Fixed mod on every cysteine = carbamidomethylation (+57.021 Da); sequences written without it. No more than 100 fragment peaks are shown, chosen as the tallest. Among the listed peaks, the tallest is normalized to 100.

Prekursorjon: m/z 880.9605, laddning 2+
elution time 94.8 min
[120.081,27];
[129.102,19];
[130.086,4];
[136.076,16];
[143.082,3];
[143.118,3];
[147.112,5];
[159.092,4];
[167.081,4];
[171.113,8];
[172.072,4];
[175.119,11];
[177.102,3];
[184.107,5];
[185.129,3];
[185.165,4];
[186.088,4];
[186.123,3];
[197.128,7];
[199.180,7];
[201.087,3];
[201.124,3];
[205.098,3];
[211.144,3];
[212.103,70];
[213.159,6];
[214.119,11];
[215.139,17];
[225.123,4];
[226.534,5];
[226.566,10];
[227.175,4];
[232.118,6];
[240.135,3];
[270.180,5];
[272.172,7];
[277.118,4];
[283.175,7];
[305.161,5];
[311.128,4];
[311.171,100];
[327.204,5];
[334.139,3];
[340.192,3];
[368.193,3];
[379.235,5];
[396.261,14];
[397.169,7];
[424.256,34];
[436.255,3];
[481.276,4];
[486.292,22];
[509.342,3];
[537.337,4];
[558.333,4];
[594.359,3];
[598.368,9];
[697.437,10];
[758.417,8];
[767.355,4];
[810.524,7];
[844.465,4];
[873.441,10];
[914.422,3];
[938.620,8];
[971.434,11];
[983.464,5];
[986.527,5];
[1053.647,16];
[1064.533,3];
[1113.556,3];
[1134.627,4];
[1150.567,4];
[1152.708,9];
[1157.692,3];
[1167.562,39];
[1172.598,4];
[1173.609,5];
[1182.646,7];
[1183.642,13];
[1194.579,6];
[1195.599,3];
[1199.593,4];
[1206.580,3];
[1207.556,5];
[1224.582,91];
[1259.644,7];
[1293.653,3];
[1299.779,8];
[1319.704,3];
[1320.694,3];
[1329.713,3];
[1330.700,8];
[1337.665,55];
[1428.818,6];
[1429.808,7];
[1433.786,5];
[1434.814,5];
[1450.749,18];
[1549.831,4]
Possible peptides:
#1 PNVIIGPVGFCFGVER - firm
Modified residues: only the fixed ones
Calculated monoisotopic mass: 1759.9080 Da
Intensity explained: 59%
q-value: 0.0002
From protein: (E)-4-hydroxy-3-methyl-but-2-enyl pyrophosphate reductase (Ferpe_1885, H9UEJ1)
Order not fixed by the main ion series: P1-N2, P7-V8, C11-E15
Labelled peaks:
immonium F 120.081
IG-CO internal 143.118
IG internal 171.113
y1 175.119
GF-CO internal 177.102
a2 184.107
VI-CO internal 185.165
NV-CO internal 186.123
PV internal 197.128
II-CO internal 199.180
GF internal 205.098
b2 212.103
VI internal 213.159
NV internal 214.119
II internal 227.175
a3 283.175
b3 311.171
NVI internal 327.204
a4 396.261
b4 424.256
a5 509.342
b5 537.337
b6 594.359
y6 767.355
y7 914.422
y8 971.434
y10 1167.562
y11-H2O 1206.580
y11-NH3 1207.556
y11 1224.582
y12 1337.665
y13 1450.749
y14 1549.831
Likely also present: GAGFEFVDKIVGGVIPR (2+), giving b3 186.088, y2 272.172, y6 598.368, y7 697.437, y8 810.524, y10 1053.647, b10 1064.533, y11 1152.708, y12 1299.779, y13 1428.818

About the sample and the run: The biological material was derived from Fervidobacterium pennivorans DSM 9078. The study asks which enzymes the thermophilic anaerobe Fervidobacterium pennivorans DSM 9078 uses to degrade chicken feather keratin. Cells were grown with feather or glucose as the sole carbon source, and both the cellular proteome and the exoproteome were analysed by label-free shotgun proteomics. Sample details: strain: DSM 9078; genome: CP003260. Digestion: trypsin. Instrument for these spectra: Orbitrap Exploris 480.